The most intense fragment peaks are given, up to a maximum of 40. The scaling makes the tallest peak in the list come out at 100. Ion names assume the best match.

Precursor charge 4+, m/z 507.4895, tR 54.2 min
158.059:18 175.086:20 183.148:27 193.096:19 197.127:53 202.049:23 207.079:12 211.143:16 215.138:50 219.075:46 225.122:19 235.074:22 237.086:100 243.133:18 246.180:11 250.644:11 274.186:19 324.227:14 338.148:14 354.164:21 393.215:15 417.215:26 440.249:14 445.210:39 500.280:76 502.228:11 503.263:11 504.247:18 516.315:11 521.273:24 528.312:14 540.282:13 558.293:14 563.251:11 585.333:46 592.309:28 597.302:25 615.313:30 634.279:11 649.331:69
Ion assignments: 246.180 -> y2+ +VK; 393.215 -> y3+ +M(ox); 521.273 -> y4+ +Q; 592.309 -> y5+ +A; 649.331 -> y6+ +G; 243.133 -> b2+ +EI; 503.263 -> y4-H2O+; 504.247 -> y4-NH3+; 528.312 -> y5-CH4SO+; 585.333 -> y6-CH4SO+; 225.122 -> b2-H2O+; 354.164 -> b3-H2O+; 215.138 -> a2+
Proposed peptide: EIELEDKFENMGAQM(ox)VK
Confidence: 90%
Not ruled out: none found
Modified residues: oxidation on M15
Formula: C86H139N21O31S2
Bond coverage: 6 of 16
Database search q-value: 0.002
Neutral mass: 2025.929 Da
Order taken from the database: E1-I2, E3-M11, V16-K17

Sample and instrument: For digestion, trypsin was used. Instrument = Orbitrap Fusion Lumos; fragmentation = HCD.